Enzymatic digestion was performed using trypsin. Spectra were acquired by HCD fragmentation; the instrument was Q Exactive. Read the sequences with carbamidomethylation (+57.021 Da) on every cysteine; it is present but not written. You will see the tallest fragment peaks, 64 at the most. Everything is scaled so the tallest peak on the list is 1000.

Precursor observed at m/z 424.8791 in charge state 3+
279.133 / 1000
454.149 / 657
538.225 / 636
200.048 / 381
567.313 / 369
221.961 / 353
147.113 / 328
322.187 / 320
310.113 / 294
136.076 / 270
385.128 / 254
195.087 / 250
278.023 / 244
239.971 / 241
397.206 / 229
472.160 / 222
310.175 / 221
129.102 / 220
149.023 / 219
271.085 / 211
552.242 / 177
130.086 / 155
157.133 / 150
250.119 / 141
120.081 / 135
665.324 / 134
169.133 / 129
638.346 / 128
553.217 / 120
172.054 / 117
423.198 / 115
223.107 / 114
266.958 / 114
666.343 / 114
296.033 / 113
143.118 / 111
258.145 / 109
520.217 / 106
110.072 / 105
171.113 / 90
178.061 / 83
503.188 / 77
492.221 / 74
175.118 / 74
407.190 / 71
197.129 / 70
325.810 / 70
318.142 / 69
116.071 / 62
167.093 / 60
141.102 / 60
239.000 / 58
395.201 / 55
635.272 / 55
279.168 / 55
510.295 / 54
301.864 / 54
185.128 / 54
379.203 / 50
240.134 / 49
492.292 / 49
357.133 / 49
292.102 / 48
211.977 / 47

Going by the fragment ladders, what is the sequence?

Charge 3+ and m/z 424.8791 put the neutral mass of the precursor at 1271.615 Da.

Stepping through the y ions from the C-terminus, beginning from water plus a proton (19.018):
y1 147.113: +128.095 = K
y2 310.175: +163.062 = Y
y3 397.206: +87.031 = S
y4 510.295: +113.089 = L/I
y5 567.313: +57.018 = G
y6 638.346: +71.033 = A
Step from the last y ion to MH+: 634.28 = unidentified residues

b fragments, read from the N-terminus, starting with one proton (1.007):
b2 195.087: +194.080 = possibly G + H
b3 310.113: +115.026 = D
b4 423.198: +113.085 = L/I
b5 538.225: +115.027 = D
b6 635.272: +97.047 = P

Partial sequence: (194.080 Da)DLDPAGLSYK. Each L may be isoleucine.

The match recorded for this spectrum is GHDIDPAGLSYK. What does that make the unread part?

The gap of 194.080 is GH, calculated 194.080.
The peptide's calculated mass is 1271.615 Da.

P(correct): 0.99
Fragment annotation: y1 = 147.11; y2 = 310.18; y3 = 397.21; y4 = 510.30; y5 = 567.31; y6 = 638.35; b2 = 195.09; b3 = 310.11; b4 = 423.20; b5 = 538.23; b6 = 635.27; b6++ = 318.14; y1-H2O = 129.10; y1-NH3 = 130.09; b3-H2O = 292.10; b5-H2O = 520.22; a2 = 167.09; a4 = 395.20; internal-GLS-H2O = 240.13; internal-GLS = 258.15; Imm-H = 110.07; Imm-Y = 136.08